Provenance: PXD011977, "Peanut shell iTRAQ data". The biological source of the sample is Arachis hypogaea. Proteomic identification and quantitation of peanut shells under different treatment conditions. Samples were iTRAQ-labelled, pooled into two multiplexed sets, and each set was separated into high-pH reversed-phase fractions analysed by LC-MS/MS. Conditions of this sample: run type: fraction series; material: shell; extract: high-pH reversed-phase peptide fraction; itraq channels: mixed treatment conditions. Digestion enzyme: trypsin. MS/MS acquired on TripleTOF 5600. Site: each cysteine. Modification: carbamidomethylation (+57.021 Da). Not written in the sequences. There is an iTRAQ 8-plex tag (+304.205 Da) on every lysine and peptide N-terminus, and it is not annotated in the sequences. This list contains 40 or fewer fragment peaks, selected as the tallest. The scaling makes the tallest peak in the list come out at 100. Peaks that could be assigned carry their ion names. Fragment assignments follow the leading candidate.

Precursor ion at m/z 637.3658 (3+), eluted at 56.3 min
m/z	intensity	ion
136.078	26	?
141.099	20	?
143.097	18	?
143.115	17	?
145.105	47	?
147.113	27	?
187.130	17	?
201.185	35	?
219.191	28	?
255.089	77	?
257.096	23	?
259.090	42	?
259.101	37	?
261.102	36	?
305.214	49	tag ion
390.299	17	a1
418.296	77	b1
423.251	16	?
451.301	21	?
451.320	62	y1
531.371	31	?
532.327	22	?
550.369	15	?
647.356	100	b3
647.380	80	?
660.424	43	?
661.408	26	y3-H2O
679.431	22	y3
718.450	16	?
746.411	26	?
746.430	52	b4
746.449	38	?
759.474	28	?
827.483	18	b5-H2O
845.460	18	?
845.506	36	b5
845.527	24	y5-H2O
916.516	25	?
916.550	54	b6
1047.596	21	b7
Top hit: LNDVVAMIAEVK (99%)
Elemental formula: C71[13C]14H148N20[15N]2O24S
Precursor mass error: -21.6 ppm
Explained intensity: 40%
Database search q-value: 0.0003
Precursor neutral mass: 1909.076 Da
Residues the ladder does not order: N2-D3, I8-A9, E10-V11